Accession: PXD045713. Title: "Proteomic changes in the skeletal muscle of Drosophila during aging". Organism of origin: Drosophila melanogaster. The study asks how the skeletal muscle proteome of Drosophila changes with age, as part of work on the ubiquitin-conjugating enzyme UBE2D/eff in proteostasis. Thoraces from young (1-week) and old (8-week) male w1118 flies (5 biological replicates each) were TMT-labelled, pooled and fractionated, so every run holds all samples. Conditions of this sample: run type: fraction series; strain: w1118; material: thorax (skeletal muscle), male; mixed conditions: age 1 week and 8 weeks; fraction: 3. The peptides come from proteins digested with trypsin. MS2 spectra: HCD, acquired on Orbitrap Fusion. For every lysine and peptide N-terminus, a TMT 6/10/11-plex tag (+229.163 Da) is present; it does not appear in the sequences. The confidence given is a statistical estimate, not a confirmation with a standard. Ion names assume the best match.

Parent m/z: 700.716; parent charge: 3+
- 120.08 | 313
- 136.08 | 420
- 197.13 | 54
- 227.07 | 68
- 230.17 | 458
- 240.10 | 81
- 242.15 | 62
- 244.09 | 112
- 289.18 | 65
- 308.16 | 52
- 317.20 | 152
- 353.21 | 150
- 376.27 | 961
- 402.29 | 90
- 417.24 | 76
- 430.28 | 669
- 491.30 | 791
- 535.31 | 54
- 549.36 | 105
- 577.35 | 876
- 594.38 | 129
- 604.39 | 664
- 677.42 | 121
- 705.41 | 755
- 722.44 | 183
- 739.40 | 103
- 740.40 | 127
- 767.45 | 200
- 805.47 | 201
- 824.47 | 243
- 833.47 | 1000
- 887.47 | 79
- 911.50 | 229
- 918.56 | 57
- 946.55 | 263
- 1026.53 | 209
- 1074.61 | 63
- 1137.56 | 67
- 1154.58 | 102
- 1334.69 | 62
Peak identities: [(376.27, "y1 +K"), (491.30, "y2 +D"), (604.39, "y3 +L"), (767.45, "y4 +Y"), (824.47, "y5 +G"), (911.50, "y6 +S"), (1026.53, "y7 +D"), (1154.58, "y8 +Q"), (317.20, "b1 +S"), (430.28, "b2 +L"), (577.35, "b3 +F"), (705.41, "b4 +Q"), (833.47, "b5 +Q"), (946.55, "b6 +I"), (1074.61, "b7 +Q"), (1137.56, "y8-NH3"), (402.29, "a2"), (549.36, "a3"), (677.42, "a4"), (805.47, "a5"), (918.56, "a6"), (242.15, "int QI"), (244.09, "int QD"), (120.08, "Imm-F"), (136.08, "Imm-Y"), (230.17, "intact tag")]
Top hit: SLFQQIQDSGYLDK
Conf.: 0.99
Formula: C89[13C]8H152N20[15N]2O29 | Share of listed intensity explained: 88% | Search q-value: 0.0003 | From protein: Caprin homolog (Capr, Q9I7D3) | Location: 293-306 | Measured neutral mass: 2099.126 Da | Order not fixed by the main ion series: none